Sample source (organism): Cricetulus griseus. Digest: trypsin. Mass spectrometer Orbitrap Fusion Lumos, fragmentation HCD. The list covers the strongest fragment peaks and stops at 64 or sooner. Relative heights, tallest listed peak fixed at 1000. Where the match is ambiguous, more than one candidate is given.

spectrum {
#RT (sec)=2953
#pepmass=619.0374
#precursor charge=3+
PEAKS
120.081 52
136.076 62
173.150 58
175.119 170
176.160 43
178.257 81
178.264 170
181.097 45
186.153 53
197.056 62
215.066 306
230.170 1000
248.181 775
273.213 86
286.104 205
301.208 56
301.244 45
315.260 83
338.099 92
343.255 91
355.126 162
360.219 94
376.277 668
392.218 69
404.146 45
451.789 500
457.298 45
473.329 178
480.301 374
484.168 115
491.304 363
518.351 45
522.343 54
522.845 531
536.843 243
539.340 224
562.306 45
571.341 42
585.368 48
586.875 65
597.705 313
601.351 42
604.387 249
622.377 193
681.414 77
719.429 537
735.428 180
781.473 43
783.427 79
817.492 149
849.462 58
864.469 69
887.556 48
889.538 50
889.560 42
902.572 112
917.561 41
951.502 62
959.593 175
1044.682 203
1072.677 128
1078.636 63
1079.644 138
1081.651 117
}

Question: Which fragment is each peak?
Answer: y1 at 376.277, y2 at 539.340, y4 at 783.427, y4^2 at 392.218, b1 at 343.255, b4 at 902.572, b4^2 at 451.789, b5 at 959.593, b5^2 at 480.301, b6 at 1072.677, b6^2 at 536.843, b7^2 at 585.368, y3-CH4SO at 622.377, y4-CH4SO at 719.429, y4-CH4SO^2 at 360.219, y6-CH4SO at 889.538, a1 at 315.260, a6 at 1044.682, prec-CH4SO^3 at 597.705, Y immonium at 136.076, tag ion at 230.170

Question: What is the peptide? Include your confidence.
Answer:
  [+229.1629]-LK[+229.1629]SDGIPM[+15.9949]YK[+229.1629] [very strong]

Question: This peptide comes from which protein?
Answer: Testin (Tes, A0A9J7KEE1), residues 113 to 122.

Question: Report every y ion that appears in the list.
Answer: y1, y2 and y4.

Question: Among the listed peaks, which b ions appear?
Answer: b1, b4, b5, b6 and b7.

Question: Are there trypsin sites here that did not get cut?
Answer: After K2; 1 in total.